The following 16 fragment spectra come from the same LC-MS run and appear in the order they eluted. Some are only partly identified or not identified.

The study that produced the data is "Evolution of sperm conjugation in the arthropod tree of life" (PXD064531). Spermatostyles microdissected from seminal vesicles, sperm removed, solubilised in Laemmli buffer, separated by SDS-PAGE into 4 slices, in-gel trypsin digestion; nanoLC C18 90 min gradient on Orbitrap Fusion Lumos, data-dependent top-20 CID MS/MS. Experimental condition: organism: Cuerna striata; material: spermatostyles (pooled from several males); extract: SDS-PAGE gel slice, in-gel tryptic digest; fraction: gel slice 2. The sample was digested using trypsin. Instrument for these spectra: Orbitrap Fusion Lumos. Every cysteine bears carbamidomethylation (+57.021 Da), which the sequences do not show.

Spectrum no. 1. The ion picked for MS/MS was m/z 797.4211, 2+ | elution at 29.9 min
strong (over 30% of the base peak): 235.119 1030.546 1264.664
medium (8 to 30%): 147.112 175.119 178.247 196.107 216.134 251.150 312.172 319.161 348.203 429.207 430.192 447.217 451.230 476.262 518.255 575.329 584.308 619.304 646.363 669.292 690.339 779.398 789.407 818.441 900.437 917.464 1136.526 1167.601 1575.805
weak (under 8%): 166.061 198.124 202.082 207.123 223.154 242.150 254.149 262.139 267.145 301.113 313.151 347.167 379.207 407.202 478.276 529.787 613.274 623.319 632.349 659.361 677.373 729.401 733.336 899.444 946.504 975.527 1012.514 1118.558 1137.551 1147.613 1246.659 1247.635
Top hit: NSKPHIQVATAQGDK
Certainty: confident
Other candidates: none
Mods: none; Elemental formula: C67H112N22O23; Error: +0.4 ppm; Share of listed intensity explained: 74%; Bonds covered: 13 of 14; Precursor neutral mass: 1592.828 Da; Residues whose order the peaks leave open: N1-S2
Labelled peaks: y1 at 147.112 | internal SK-H2O at 198.124 | b2 at 202.082 | internal PH-CO at 207.123 | internal SK at 216.134 | internal HI-CO at 223.154 | internal PH at 235.119 | internal IQ at 242.150 | internal HI at 251.150 | y2 at 262.139 | internal QGD at 301.113 | b3-NH3 at 313.151 | y3 at 319.161 | internal PHI at 348.203 | internal HIQ at 379.207 | y4-H2O at 429.207 | y4-NH3 at 430.192 | y4 at 447.217 | internal PHIQ at 476.262 | internal HIQV at 478.276 | y5 at 518.255 | b10-H2O++ at 529.787 | internal PHIQV at 575.329 | y11++ at 584.308 | y6 at 619.304 | internal PHIQVA at 646.363 | b6-H2O at 659.361 | b6 at 677.373 | y7 at 690.339 | y8 at 789.407 | y9-NH3 at 900.437 | y9 at 917.464 | b9 at 975.527 | y10 at 1030.546 | b11 at 1147.613 | y11 at 1167.601 | y12-H2O at 1246.659 | y12-NH3 at 1247.635 | y12 at 1264.664

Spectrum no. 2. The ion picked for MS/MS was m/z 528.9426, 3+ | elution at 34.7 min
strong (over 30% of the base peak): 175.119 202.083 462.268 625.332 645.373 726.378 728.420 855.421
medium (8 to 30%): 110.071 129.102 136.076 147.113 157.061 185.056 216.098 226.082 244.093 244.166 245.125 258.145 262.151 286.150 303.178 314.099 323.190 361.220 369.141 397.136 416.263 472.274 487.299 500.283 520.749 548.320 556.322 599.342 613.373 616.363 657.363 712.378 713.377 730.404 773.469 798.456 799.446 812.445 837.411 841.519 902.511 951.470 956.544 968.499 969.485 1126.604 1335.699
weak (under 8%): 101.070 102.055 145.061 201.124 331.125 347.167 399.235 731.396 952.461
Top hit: SGSQVSHEKPPLYR
Certainty: fairly confident
Other candidates: none
Mods: none; Elemental formula: C69H109N21O22; Error: +0.2 ppm; Share of listed intensity explained: 15%; Bonds covered: 7 of 13; Precursor neutral mass: 1583.806 Da; Residues whose order the peaks leave open: S1-G2, S3-V5, S6-H7, P11-Y13
Labelled peaks: immonium Q at 101.070 | immonium E at 102.055 | immonium H at 110.071 | immonium Y at 136.076 | b2 at 145.061 | y1 at 175.119 | y5++ at 323.190 | y4 at 548.320 | y5 at 645.373 | y12-NH3++ at 712.378 | y6 at 773.469 | y7 at 902.511 | y9 at 1126.604
Probably co-isolated: SNETYTVSR, 2+, precursor 528.75. Ions: b2 at 202.083 | y2 at 262.151 | b3 at 331.125 | y3 at 361.220 | y4 at 462.268 | y5 at 625.332 | y6 at 726.378 | y7 at 855.421

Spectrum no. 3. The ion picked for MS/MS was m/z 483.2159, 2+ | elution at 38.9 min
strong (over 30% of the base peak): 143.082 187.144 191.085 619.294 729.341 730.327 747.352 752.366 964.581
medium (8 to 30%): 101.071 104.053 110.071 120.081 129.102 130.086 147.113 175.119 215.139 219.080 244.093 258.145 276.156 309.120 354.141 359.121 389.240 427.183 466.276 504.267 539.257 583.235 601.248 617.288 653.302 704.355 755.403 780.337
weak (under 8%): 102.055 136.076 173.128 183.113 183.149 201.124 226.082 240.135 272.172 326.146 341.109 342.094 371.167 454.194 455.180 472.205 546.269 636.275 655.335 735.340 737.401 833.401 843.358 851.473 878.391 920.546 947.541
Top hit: SMQDDLEK
Certainty: confident
Other candidates: none
Mods: none; Elemental formula: C38H64N10O17S; Error: +0.1 ppm; Share of listed intensity explained: 43%; Bonds covered: 7 of 7; Precursor neutral mass: 964.417 Da; Residues whose order the peaks leave open: none
Labelled peaks: immonium Q at 101.071 | immonium E at 102.055 | immonium M at 104.053 | y1-H2O at 129.102 | y1-NH3 at 130.086 | y1 at 147.113 | a2 at 191.085 | b2 at 219.080 | y2-H2O at 258.145 | y2 at 276.156 | internal QDD at 359.121 | y3 at 389.240 | internal QDDL at 472.205 | y4 at 504.267 | y5 at 619.294 | y6-H2O at 729.341 | y6-NH3 at 730.327 | y6 at 747.352 | y7 at 878.391

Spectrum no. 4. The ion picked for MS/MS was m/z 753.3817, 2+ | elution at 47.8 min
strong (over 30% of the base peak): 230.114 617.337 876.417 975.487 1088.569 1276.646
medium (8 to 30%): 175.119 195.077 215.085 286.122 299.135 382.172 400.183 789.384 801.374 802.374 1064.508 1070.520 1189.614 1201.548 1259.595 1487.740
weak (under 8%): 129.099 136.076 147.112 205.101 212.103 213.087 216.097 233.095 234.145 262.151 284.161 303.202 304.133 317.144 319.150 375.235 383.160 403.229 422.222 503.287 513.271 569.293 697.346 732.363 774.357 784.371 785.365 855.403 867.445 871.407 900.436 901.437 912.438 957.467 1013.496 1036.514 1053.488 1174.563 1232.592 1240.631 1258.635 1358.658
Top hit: TQSTIVSGDNQLSR
Certainty: confident
Other candidates: none
Mods: none; Elemental formula: C60H104N20O25; Error: +0.5 ppm; Share of listed intensity explained: 63%; Bonds covered: 11 of 13; Precursor neutral mass: 1504.749 Da; Residues whose order the peaks leave open: T1-Q2, N10-Q11
Labelled peaks: y1 at 175.119 | b2-H2O at 212.103 | b2-NH3 at 213.087 | internal QS at 216.097 | b2 at 230.114 | y2 at 262.151 | b3-H2O at 299.135 | b3 at 317.144 | y3 at 375.235 | b4-H2O at 400.183 | b5-H2O at 513.271 | y5 at 617.337 | y6 at 732.363 | y7 at 789.384 | b9-H2O at 871.407 | y8 at 876.417 | y9-H2O at 957.467 | y9 at 975.487 | y10 at 1088.569 | y11 at 1189.614 | y12-H2O at 1258.635 | y12 at 1276.646

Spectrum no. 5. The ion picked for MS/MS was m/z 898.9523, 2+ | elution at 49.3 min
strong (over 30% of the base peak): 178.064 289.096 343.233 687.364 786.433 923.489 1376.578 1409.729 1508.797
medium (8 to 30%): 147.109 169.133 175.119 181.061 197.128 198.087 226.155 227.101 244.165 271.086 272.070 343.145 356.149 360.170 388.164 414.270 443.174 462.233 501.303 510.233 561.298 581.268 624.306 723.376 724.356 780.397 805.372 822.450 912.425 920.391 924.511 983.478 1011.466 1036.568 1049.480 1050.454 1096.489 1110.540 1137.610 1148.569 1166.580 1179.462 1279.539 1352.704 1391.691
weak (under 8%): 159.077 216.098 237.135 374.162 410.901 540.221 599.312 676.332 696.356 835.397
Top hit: CQVGSQTLHVGESAPVK
Certainty: confident
Other candidates: none
Mods: only the fixed ones; Elemental formula: C75H125N23O26S; Error: +0.8 ppm; Share of listed intensity explained: 55%; Bonds covered: 11 of 16; Precursor neutral mass: 1795.890 Da; Residues whose order the peaks leave open: C1-Q2, S5-Q6, G11-E12, P15-K17
Labelled peaks: internal SA at 159.077 | internal PV-CO at 169.133 | internal PV at 197.128 | internal SQ-H2O at 198.087 | internal SQ at 216.098 | internal HV at 237.135 | b2-H2O at 271.086 | b2-NH3 at 272.070 | b2 at 289.096 | y3 at 343.233 | a3 at 360.170 | b3 at 388.164 | y4 at 414.270 | y5 at 501.303 | y7 at 687.364 | y14-H2O++ at 696.356 | y8 at 786.433 | y9 at 923.489 | b9 at 1011.466 | y10 at 1036.568 | b10 at 1110.540 | y11 at 1137.610 | y13 at 1352.704 | y14 at 1409.729 | y15 at 1508.797

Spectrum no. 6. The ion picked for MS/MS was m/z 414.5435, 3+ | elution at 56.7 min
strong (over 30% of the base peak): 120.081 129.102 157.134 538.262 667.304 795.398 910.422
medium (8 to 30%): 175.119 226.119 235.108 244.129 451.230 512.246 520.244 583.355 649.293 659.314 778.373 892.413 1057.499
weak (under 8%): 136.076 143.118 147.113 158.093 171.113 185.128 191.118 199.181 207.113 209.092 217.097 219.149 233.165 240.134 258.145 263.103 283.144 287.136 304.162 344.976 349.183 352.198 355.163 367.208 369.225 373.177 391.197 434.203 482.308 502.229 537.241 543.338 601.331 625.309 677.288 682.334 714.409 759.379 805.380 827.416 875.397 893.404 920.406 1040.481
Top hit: AIFDKESFER
Certainty: confident
Other candidates: none
Mods: none; Elemental formula: C56H84N14O18; Error: -0.1 ppm; Share of listed intensity explained: 76%; Bonds covered: 8 of 9; Precursor neutral mass: 1240.609 Da; Residues whose order the peaks leave open: A1-I2
Labelled peaks: immonium F at 120.081 | a2 at 157.134 | y1-NH3 at 158.093 | y1 at 175.119 | b2 at 185.128 | internal SF-CO at 207.113 | internal SF-H2O at 217.097 | y3++ at 226.119 | internal SF at 235.108 | internal KE-H2O at 240.134 | internal DK at 244.129 | internal KE at 258.145 | internal FD at 263.103 | y2-NH3 at 287.136 | y2 at 304.162 | internal FDK at 391.197 | y3-NH3 at 434.203 | y3 at 451.230 | internal FDKE at 520.244 | y4 at 538.262 | y5-H2O at 649.293 | y5 at 667.304 | y6-NH3 at 778.373 | y6 at 795.398 | y7-H2O at 892.413 | y7-NH3 at 893.404 | y7 at 910.422 | y8 at 1057.499

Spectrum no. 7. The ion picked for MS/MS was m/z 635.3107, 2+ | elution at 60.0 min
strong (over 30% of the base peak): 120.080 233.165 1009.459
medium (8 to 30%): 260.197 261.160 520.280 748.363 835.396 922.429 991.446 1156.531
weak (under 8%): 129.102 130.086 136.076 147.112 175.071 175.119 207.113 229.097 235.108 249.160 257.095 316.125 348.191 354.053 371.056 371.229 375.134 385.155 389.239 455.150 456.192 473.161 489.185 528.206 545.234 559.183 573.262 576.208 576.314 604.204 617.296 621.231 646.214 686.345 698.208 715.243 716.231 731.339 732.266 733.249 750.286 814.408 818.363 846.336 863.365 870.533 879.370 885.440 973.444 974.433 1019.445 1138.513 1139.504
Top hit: LFSSSNNMELK
Certainty: confident
Other candidates: none
Mods: none; Elemental formula: C54H88N14O19S; Error: -0.2 ppm; Share of listed intensity explained: 77%; Bonds covered: 9 of 10; Precursor neutral mass: 1268.607 Da; Residues whose order the peaks leave open: none
Labelled peaks: immonium F at 120.080 | y1-H2O at 129.102 | y1-NH3 at 130.086 | y1 at 147.112 | internal SS at 175.071 | internal FS-CO at 207.113 | a2 at 233.165 | internal FS at 235.108 | y2 at 260.197 | b2 at 261.160 | internal SNN at 316.125 | b3 at 348.191 | y3-H2O at 371.229 | internal NME at 375.134 | y3 at 389.239 | y4 at 520.280 | y5-NH3 at 617.296 | y6-NH3 at 731.339 | y6 at 748.363 | y7-NH3 at 818.363 | y7 at 835.396 | b8-H2O at 863.365 | y8 at 922.429 | y9-H2O at 991.446 | y9 at 1009.459 | y10-H2O at 1138.513 | y10-NH3 at 1139.504 | y10 at 1156.531

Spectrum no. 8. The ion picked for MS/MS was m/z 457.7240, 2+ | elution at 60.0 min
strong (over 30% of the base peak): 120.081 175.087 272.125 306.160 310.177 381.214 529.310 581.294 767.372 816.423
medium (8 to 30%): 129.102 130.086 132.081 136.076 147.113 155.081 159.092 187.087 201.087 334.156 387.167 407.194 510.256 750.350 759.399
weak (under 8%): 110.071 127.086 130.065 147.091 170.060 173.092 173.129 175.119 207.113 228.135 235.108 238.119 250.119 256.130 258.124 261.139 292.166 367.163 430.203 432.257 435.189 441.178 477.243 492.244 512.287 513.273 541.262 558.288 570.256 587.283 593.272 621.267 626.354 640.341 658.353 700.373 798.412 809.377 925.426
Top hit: FWAEAYK
Certainty: confident
Other candidates: none
Mods: none; Elemental formula: C46H59N9O11; Error: +0.0 ppm; Share of listed intensity explained: 63%; Bonds covered: 6 of 6; Precursor neutral mass: 913.433 Da; Residues whose order the peaks leave open: none
Labelled peaks: immonium F at 120.081 | y1-H2O at 129.102 | y1-NH3 at 130.086 | immonium Y at 136.076 | y1 at 147.113 | immonium W at 159.092 | internal AE-CO at 173.092 | internal AE at 201.087 | internal AY-CO at 207.113 | internal AY at 235.108 | internal WA at 258.124 | internal AEA at 272.125 | y2-H2O at 292.166 | a2 at 306.160 | y2 at 310.177 | b2 at 334.156 | y3 at 381.214 | internal WAE at 387.167 | internal AEAY at 435.189 | y4-H2O at 492.244 | y4 at 510.256 | y5 at 581.294 | y6-NH3 at 750.350 | y6 at 767.372

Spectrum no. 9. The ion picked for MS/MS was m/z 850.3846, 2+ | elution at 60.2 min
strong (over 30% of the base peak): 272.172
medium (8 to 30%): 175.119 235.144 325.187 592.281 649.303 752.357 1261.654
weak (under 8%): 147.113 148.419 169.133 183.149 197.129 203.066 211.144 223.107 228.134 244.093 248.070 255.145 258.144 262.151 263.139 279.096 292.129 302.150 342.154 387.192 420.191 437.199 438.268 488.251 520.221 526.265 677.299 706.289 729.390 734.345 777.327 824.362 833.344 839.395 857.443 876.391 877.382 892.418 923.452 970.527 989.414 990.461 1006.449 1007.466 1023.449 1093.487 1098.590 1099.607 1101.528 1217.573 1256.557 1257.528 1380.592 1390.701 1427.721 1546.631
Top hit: ATFYGHFVAGEDEEK
Certainty: fairly confident
Other candidates: none
Mods: none; Elemental formula: C77H106N18O26; Error: +1.2 ppm; Share of listed intensity explained: 17%; Bonds covered: 7 of 14; Precursor neutral mass: 1698.755 Da; Residues whose order the peaks leave open: A1-F3, Y4-H6, G10-E11, D12-E14
Labelled peaks: y1 at 147.113 | y2-H2O at 258.144 | b3-H2O at 302.150 | y3-H2O at 387.192 | y4 at 520.221 | a6 at 649.303 | b6 at 677.299 | y6 at 706.289 | y7 at 777.327 | b7 at 824.362 | y8 at 876.391 | b8 at 923.452 | y9-NH3 at 1006.449 | y9 at 1023.449 | y12 at 1380.592
Probably co-isolated: IPVQYQINVEKDPR, 2+, precursor 849.96. Ions: y1 at 175.119 | b2 at 211.144 | y2 at 272.172 | b4 at 438.268 | b6 at 729.390 | y7 at 857.443 | y8 at 970.527 | y9 at 1098.590 | y10 at 1261.654

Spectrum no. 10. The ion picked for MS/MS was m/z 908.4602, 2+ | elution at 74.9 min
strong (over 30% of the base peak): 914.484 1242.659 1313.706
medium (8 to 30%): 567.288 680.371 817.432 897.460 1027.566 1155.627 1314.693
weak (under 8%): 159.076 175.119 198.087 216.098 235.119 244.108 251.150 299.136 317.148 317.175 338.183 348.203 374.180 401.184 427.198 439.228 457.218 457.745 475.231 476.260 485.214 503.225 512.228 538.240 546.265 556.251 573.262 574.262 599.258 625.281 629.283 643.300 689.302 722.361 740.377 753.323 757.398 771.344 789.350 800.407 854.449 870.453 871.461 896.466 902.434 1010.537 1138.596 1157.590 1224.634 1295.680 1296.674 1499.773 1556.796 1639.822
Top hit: TGTGWASQLPHLQTYR
Certainty: confident
Other candidates: none
Mods: none; Elemental formula: C81H122N24O24; Error: -0.3 ppm; Share of listed intensity explained: 84%; Bonds covered: 14 of 15; Precursor neutral mass: 1814.906 Da; Residues whose order the peaks leave open: T1-G2
Labelled peaks: b2 at 159.076 | y1 at 175.119 | internal SQ-H2O at 198.087 | internal SQ at 216.098 | internal PH at 235.119 | internal GW at 244.108 | internal HL at 251.150 | b4-H2O at 299.136 | b4 at 317.148 | y2 at 338.183 | internal LPH at 348.203 | y3 at 439.228 | a5 at 475.231 | internal QLPH at 476.260 | b5-H2O at 485.214 | b5 at 503.225 | a6 at 546.265 | b6-H2O at 556.251 | y4 at 567.288 | b6 at 574.262 | y5 at 680.371 | internal PHLQTY at 740.377 | b8-H2O at 771.344 | b8 at 789.350 | y6-NH3 at 800.407 | y6 at 817.432 | y7-H2O at 896.466 | y7-NH3 at 897.460 | b9 at 902.434 | y7 at 914.484 | y8-NH3 at 1010.537 | y8 at 1027.566 | y9-NH3 at 1138.596 | y9 at 1155.627 | y10 at 1242.659 | y11-H2O at 1295.680 | y11-NH3 at 1296.674 | y11 at 1313.706 | y12 at 1499.773 | y13 at 1556.796 | y14-H2O at 1639.822

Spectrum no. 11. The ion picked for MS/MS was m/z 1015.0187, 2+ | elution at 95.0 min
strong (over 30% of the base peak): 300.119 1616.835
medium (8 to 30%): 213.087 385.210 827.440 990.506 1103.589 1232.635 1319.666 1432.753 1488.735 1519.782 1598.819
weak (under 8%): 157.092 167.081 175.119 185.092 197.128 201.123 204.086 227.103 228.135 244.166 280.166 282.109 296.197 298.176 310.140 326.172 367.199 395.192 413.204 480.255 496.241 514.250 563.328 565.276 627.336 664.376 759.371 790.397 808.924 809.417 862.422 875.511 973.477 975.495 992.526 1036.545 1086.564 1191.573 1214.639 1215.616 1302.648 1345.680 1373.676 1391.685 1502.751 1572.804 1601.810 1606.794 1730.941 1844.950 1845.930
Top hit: SPDLPSLSELYYTYRPK
Certainty: confident
Other candidates: none
Mods: none; Elemental formula: C94H141N21O29; Error: +1.2 ppm; Share of listed intensity explained: 82%; Bonds covered: 13 of 16; Precursor neutral mass: 2028.023 Da; Residues whose order the peaks leave open: S1-P2, Y14-R15, P16-K17
Labelled peaks: b2-H2O at 167.081 | b2 at 185.092 | internal SL at 201.123 | internal PD at 213.087 | y2 at 244.166 | internal LPS-H2O at 280.166 | b3-H2O at 282.109 | internal LPS at 298.176 | b3 at 300.119 | internal PDL at 326.172 | a4 at 385.210 | b4-H2O at 395.192 | b4 at 413.204 | internal PSLSE at 514.250 | y4 at 563.328 | internal PSLSEL at 627.336 | y5 at 664.376 | y13++ at 808.924 | y6 at 827.440 | y7-NH3 at 973.477 | y7 at 990.506 | y8-NH3 at 1086.564 | y8 at 1103.589 | y9-NH3 at 1215.616 | y9 at 1232.635 | y10-NH3 at 1302.648 | y10 at 1319.666 | y11 at 1432.753 | y12-NH3 at 1502.751 | y12 at 1519.782 | y13-H2O at 1598.819 | y13 at 1616.835 | y15 at 1844.950

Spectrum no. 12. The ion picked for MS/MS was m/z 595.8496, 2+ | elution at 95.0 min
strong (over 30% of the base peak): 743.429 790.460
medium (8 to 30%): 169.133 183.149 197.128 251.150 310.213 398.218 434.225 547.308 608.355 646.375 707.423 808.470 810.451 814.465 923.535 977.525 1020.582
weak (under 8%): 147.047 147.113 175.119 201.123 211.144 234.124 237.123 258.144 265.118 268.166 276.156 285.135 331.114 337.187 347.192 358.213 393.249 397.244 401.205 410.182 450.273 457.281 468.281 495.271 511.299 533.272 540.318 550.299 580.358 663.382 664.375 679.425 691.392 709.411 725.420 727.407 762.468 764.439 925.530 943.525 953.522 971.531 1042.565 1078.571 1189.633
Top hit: GLPLFIQQFK
Certainty: fairly confident
Other candidates: none
Mods: none; Elemental formula: C59H91N13O13; Error: -1.1 ppm; Share of listed intensity explained: 13%; Bonds covered: 6 of 9; Precursor neutral mass: 1189.685 Da; Residues whose order the peaks leave open: G1-L2, Q7-F9
Labelled peaks: y1 at 147.113 | b3 at 268.166 | y4-NH3 at 533.272 | y4 at 550.299 | y5 at 663.382 | y6 at 810.451 | y7 at 923.535 | y8 at 1020.582
Probably co-isolated: IHFPLVTYAPVISAEK, 3+, precursor 595.67. Ions: b2 at 251.150 | y2 at 276.156 | y3 at 347.192 | b3 at 398.218 | y4 at 434.225 | b4 at 495.271 | y5 at 547.308 | b5 at 608.355 | y6 at 646.375 | b6 at 707.423 | y7 at 743.429 | b7 at 808.470 | y8 at 814.465 | b8 at 971.531 | y9 at 977.525 | y10 at 1078.571

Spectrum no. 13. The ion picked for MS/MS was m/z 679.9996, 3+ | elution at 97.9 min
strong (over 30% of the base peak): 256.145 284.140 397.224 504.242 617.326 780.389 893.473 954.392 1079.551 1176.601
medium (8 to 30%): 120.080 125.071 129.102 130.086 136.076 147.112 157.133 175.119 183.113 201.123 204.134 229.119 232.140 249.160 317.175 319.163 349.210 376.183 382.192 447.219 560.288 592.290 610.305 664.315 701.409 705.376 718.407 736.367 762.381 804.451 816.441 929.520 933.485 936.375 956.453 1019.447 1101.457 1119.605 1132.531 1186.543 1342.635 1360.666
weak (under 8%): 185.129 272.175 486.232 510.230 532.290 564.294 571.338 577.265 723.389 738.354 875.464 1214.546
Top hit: EVLMHLVEMGYCNITTK
Certainty: fairly confident
Other candidates: none
Mods: only the fixed ones; Elemental formula: C88H144N22O27S3; Error: +1.8 ppm; Share of listed intensity explained: 16%; Bonds covered: 7 of 16; Precursor neutral mass: 2036.977 Da; Residues whose order the peaks leave open: E1-V2, L3-H5, V7-M9, G10-Y11, C12-I14
Labelled peaks: y1-H2O at 129.102 | y1-NH3 at 130.086 | immonium Y at 136.076 | y1 at 147.112 | a2 at 201.123 | b2 at 229.119 | y3 at 349.210 | b5-H2O at 592.290 | b5 at 610.305 | b6-H2O at 705.376 | b6 at 723.389 | y6 at 736.367 | b7-H2O at 804.451 | b8-H2O at 933.485 | y8 at 956.453

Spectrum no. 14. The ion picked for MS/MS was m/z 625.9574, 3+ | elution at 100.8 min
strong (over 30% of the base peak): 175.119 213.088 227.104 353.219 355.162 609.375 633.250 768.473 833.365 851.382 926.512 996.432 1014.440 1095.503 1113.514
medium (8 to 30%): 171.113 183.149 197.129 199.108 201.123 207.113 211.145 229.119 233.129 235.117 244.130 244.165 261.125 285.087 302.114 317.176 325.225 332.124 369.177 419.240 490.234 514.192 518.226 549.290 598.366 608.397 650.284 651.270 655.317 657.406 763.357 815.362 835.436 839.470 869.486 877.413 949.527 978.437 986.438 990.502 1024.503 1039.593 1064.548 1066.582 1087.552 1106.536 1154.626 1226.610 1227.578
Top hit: HPWDDISYVLPEQYN
Certainty: fairly confident
Other candidates: none
Mods: none; Elemental formula: C87H118N20O27; Error: +1.5 ppm; Share of listed intensity explained: 37%; Bonds covered: 6 of 14; Precursor neutral mass: 1874.850 Da; Residues whose order the peaks leave open: H1-P2, W3-D5, I6-S7, P11-N15
Labelled peaks: b2 at 235.117 | internal PEQ at 355.162 | b4-H2O at 518.226 | b5-H2O at 633.250 | y5 at 650.284 | b5 at 651.270 | y6 at 763.357 | b7-H2O at 833.365 | b7 at 851.382 | b8-H2O at 996.432 | b8 at 1014.440 | b9-H2O at 1095.503 | b9 at 1113.514 | b10 at 1226.610

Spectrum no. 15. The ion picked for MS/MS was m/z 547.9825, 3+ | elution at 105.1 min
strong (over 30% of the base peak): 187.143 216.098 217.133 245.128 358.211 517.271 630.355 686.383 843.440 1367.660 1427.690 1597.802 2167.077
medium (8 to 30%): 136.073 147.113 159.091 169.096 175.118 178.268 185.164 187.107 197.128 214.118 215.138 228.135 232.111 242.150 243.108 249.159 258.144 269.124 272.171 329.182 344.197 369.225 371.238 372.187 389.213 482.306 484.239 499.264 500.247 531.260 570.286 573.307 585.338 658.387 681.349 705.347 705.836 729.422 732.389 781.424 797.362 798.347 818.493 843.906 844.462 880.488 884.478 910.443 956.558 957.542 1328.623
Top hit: TNIPFLLNVLQNQK
Certainty: confident
Other candidates: none
Mods: none; Elemental formula: C75H124N20O21; Error: +0.4 ppm; Share of listed intensity explained: 32%; Bonds covered: 9 of 13; Precursor neutral mass: 1640.926 Da; Residues whose order the peaks leave open: T1-N2, P4-F5, L7-N8, N12-Q13
Labelled peaks: y1 at 147.113 | b2 at 216.098 | y2-NH3 at 258.144 | b3 at 329.182 | internal IPF at 358.211 | y3-NH3 at 372.187 | y3 at 389.213 | y4-H2O at 499.264 | y4-NH3 at 500.247 | y4 at 517.271 | b5 at 573.307 | internal PFLLN at 585.338 | y5 at 630.355 | a6 at 658.387 | b6 at 686.383 | y6 at 729.422 | y8 at 956.558

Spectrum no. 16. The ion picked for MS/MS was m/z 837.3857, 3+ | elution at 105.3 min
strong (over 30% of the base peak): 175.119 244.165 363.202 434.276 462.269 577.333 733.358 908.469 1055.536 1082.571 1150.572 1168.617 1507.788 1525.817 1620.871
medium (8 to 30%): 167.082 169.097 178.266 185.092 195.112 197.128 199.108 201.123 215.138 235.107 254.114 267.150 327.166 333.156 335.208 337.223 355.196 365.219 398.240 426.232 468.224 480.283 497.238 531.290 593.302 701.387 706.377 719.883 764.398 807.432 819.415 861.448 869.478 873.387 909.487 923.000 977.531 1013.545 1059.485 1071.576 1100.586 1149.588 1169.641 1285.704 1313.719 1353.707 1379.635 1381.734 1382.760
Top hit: AFNYYEEQEGEFETPVPPPAVP
Certainty: tentative
Other candidates: none
Precursor neutral mass: 2509.135 Da
Labelled peaks: y2-H2O at 197.128 | y2 at 215.138 | b3 at 333.156 | y4-H2O at 365.219 | y5 at 480.283 | y6 at 577.333